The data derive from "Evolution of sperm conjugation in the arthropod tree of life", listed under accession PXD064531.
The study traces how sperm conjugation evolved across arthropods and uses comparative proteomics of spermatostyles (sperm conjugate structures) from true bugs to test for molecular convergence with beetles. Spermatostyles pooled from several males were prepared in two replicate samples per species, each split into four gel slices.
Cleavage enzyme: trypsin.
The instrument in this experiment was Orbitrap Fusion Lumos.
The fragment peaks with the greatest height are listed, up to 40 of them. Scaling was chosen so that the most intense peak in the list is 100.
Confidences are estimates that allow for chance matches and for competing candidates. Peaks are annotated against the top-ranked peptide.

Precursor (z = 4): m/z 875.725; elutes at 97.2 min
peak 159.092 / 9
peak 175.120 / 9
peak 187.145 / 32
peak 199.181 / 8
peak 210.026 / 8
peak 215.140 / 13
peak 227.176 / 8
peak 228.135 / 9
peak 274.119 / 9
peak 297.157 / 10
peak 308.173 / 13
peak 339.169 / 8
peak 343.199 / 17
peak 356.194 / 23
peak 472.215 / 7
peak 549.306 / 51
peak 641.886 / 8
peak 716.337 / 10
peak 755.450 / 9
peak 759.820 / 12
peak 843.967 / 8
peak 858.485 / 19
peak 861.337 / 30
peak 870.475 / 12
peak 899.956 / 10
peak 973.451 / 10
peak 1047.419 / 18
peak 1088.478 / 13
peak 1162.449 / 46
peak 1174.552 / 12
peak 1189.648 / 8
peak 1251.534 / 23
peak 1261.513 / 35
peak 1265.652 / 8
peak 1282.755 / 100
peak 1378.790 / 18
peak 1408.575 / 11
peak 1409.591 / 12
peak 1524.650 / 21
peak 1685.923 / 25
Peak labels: {"175.120": "y1", "755.450": "y7", "870.475": "y8", "1378.790": "y13", "308.173": "b3", "899.956": "b18²⁺", "716.337": "b7-H2O"}
Leading candidate: LGHPEEAPYNAIHVGAAAPILPQALVDQLKPGGR
Assignment confidence: 0.60
Other candidates: other (0.40)
Measured neutral mass: 3498.871 Da